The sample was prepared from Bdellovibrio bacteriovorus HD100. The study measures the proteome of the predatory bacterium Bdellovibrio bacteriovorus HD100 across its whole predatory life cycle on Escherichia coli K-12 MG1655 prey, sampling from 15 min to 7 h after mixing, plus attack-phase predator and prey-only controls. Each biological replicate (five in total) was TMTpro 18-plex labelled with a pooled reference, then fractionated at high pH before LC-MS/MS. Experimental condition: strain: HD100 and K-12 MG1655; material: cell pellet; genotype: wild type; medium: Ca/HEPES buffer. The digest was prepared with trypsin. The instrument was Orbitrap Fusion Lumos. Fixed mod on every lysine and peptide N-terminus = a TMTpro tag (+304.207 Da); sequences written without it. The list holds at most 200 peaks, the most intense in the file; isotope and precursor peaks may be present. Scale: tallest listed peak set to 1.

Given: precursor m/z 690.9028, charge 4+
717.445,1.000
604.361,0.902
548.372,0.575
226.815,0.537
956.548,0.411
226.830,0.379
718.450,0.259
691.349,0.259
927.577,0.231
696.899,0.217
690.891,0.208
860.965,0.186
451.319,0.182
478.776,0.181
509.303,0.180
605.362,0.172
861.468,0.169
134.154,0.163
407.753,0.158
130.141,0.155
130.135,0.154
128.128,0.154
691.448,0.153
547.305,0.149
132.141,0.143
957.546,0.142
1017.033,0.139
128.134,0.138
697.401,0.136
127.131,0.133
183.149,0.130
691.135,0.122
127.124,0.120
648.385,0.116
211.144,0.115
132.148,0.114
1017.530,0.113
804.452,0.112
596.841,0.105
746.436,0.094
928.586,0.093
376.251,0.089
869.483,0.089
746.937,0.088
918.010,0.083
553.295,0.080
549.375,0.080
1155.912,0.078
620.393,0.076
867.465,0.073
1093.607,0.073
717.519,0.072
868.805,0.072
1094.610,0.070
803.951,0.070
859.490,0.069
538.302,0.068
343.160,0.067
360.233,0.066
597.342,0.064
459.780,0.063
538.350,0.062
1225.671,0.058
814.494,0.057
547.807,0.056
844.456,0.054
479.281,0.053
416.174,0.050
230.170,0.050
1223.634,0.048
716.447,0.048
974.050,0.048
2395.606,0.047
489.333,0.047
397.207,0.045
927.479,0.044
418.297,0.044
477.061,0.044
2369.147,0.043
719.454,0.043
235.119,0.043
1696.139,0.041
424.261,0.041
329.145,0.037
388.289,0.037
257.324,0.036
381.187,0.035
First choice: ALDIPLLNDVSIVHPSSHPK (99%)
Modified residues: only the fixed ones; Molecular formula: C113[13C]14H208N28[15N]4O35; Calculated monoisotopic mass: 2759.5831 Da; Share of listed intensity explained: 68%; Backbone bonds with an ion: 16 of 19; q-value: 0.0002; Taxon: Bdellovibrio bacteriovorus; Precursor neutral mass: 2759.582 Da; Order taken from the database: S11-I12, S16-H18
Identified fragments: [(127.124, "tag reporter"), (127.131, "tag reporter"), (128.128, "tag reporter"), (128.134, "tag reporter"), (130.135, "tag reporter"), (130.141, "tag reporter"), (132.141, "tag reporter"), (132.148, "tag reporter"), (134.154, "tag reporter"), (183.149, "internal IP-CO"), (211.144, "internal IP"), (235.119, "internal HP"), (329.145, "internal NDV"), (343.160, "internal LND"), (376.251, "b1"), (416.174, "internal NDVS"), (451.319, "y1"), (478.776, "y6²⁺"), (479.281, "y6²⁺+i"), (489.333, "b2"), (538.302, "y7-H2O²⁺"), (547.305, "y7²⁺"), (547.807, "y7²⁺+i"), (548.372, "y2"), (549.375, "y2+i"), (553.295, "internal PLLND"), (596.841, "y8²⁺"), (597.342, "y8²⁺+i"), (604.361, "b3"), (605.362, "b3+i"), (696.899, "y10²⁺"), (697.401, "y10²⁺+i"), (717.445, "b4"), (718.450, "b4+i"), (719.454, "b4+2i"), (746.436, "y11²⁺"), (746.937, "y11²⁺+i"), (803.951, "y12²⁺"), (804.452, "y12²⁺+i"), (814.494, "b5"), (859.490, "y5"), (860.965, "y13²⁺"), (861.468, "y13²⁺+i"), (927.577, "b6"), (928.586, "b6+i"), (956.548, "y6"), (957.546, "y6+i"), (974.050, "y15²⁺"), (1093.607, "y7"), (1094.610, "y7+i")]